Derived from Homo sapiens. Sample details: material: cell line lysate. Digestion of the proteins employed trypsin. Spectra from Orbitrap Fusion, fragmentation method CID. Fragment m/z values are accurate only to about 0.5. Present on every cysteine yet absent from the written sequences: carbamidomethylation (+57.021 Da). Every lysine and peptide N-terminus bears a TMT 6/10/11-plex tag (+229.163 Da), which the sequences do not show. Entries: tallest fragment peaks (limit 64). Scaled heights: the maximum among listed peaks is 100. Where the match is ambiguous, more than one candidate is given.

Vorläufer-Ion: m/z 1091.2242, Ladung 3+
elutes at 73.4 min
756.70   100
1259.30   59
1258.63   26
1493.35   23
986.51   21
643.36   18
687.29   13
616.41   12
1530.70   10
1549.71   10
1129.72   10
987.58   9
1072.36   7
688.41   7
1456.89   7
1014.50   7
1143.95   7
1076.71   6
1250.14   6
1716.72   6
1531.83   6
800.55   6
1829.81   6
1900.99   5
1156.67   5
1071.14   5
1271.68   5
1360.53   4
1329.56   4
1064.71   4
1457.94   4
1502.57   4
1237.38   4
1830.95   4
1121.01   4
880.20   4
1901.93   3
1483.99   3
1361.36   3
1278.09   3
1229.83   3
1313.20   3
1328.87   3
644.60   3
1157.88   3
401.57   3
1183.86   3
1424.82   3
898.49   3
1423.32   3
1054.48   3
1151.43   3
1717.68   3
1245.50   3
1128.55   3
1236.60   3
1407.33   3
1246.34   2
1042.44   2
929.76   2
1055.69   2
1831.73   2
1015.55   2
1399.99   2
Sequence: NEVAIPPNAYDESWGQDGIWIASQLLR
Confidence: secure
Mods: only the fixed ones
Monoisotopic mass: 3270.6512 Da
Explained intensity: 47%
Backbone bonds with an ion: 11 of 26
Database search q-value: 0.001
Species: Homo sapiens
Observed mass: 3270.651 Da
Peak annotations: 616.41 y5 | 687.29 y6 | 800.55 y7 | 986.51 y8 | 1156.67 y10 | 1271.68 y11 | 1456.89 y13 | 1258.63 y22++ | 643.36 b4 | 756.70 b5 | 1064.71 b8 | 1236.60 b20++ | 1328.87 b22++ | 1549.71 b26++ | 688.41 y6 isotope | 1457.94 y13 isotope